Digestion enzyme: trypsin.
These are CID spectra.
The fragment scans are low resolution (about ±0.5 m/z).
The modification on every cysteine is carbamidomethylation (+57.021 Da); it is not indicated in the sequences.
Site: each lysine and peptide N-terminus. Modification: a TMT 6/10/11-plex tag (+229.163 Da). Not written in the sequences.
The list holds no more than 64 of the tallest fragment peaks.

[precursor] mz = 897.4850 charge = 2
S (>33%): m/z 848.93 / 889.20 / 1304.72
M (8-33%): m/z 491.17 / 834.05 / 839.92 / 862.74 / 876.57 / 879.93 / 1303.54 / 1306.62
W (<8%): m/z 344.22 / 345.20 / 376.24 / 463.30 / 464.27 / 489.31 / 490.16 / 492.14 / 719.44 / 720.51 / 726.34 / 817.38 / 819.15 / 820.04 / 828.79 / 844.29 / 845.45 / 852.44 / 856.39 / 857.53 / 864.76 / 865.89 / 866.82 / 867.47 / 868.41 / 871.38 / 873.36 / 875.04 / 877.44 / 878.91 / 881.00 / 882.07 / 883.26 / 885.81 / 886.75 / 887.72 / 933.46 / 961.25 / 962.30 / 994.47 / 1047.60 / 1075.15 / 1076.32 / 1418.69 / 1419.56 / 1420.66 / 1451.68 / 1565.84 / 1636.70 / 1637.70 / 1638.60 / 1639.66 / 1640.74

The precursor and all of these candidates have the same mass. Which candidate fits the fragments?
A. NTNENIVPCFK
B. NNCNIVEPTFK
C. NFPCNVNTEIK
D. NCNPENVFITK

Answer: C, NFPCNVNTEIK.

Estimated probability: 99%
Identified fragments:
ion	m/z
b1	344.22
y1	376.24
a2	463.30
y2	489.31
b2	491.17
b2 isotope	492.14
y4	719.44
b5-H2O	844.29
b5-NH3	845.45
a6	933.46
y9	1303.54
b10	1418.69